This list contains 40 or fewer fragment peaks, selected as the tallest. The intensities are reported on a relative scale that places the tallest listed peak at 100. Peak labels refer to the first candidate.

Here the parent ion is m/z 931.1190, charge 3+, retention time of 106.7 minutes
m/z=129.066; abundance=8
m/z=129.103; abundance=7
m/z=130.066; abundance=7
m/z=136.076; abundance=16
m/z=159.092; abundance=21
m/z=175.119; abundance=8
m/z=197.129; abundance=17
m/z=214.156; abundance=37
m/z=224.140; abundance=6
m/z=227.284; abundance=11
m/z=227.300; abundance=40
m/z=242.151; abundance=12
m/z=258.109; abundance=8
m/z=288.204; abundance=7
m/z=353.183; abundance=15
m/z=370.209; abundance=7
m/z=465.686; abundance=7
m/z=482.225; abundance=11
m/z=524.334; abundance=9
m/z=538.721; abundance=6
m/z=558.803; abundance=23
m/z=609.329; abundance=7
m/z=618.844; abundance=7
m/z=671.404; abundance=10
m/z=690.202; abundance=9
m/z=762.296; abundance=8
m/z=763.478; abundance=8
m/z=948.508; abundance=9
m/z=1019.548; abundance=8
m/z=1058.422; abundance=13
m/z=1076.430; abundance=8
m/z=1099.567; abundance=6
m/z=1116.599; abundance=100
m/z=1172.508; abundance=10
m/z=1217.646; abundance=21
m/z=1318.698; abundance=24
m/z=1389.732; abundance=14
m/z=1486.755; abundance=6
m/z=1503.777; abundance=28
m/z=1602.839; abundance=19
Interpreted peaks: {"y1": 175.12, "y2": 288.20, "y4": 524.33, "y5": 671.40, "y7": 948.51, "y8": 1019.55, "y9": 1116.60, "y9 2+": 558.80, "y10": 1217.65, "y10 2+": 609.33, "y11": 1318.70, "y12": 1389.73, "y13": 1503.78, "y14": 1602.84, "b2": 242.15, "b3": 370.21, "b6": 762.30, "b8": 1076.43, "y9-NH3": 1099.57, "y13-NH3": 1486.76, "b2-H2O": 224.14, "b3-NH3": 353.18, "b4-NH3": 482.23, "b8-H2O": 1058.42, "a2": 214.16, "internal QE": 258.11, "imm(Y)": 136.08, "imm(W)": 159.09}
Candidates, best first:
* QIQEC[Methylthio]NWQIVNATTPANYFHVLR: 99%
Modifications: methylthio (MMTS) blocking on C5
Chemical formula: C124H187N35O35S2
Calculated mass: 2790.3370 Da
Mass error: -0.7 ppm
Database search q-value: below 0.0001
Order taken from the database: Q1-I2, E4-N6, W7-Q8, N17-Y18, H20-V21

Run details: Derived from Arabidopsis thaliana. Protein digestion was performed with trypsin. Instrument used: Orbitrap Exploris 480. Fragmentation used: HCD.